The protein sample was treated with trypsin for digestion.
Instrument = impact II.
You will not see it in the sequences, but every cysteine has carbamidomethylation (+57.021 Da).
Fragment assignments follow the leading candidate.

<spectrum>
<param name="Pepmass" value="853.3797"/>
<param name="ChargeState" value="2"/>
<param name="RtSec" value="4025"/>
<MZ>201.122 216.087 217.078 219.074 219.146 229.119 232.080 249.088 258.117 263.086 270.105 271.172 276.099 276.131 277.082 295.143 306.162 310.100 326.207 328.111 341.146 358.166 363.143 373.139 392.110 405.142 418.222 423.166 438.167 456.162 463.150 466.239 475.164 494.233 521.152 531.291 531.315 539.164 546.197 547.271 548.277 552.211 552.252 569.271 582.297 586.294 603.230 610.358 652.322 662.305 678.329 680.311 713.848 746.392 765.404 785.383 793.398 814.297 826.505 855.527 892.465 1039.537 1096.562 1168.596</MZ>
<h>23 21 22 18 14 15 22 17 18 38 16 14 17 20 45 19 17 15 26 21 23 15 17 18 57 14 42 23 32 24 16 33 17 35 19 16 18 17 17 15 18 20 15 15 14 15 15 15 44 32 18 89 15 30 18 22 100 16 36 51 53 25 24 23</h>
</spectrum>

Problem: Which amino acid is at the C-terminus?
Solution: Glutamate (E)

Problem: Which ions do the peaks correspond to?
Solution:
263.086,y2 +DE
539.164,y4 +M(+15.99)E
814.297,y7 +FGA
494.233,b5
680.311,b6 +W
793.398,b7 +I
892.465,b8 +V
1039.537,b9 +F
1096.562,b10 +G
475.164,y4-CH4SO
521.152,y4-H2O
662.305,b6-H2O
466.239,a5
652.322,a6
765.404,a7
276.099,int. GAM(+15.99)
276.131,int. FGA
392.110,int. M(+15.99)ED
405.142,int. GAM(+15.99)E
423.166,int. FGAM(+15.99)
463.150,int. AM(+15.99)ED
552.252,int. N(+0.98)HWI

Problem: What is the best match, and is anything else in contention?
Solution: LGAN(+0.98)HWIVFGAM(+15.99)EDE
Chance of being right: 0.90
Other candidates: -

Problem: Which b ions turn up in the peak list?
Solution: b5, b6, b7, b8, b9 and b10.

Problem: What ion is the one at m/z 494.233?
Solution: The signal at m/z 494.233 is annotated b5: the first 5 residues (LGANH), charge 1+.

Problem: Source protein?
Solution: Phage particle protein (gp38, A9J7C7), residues 237 to 251.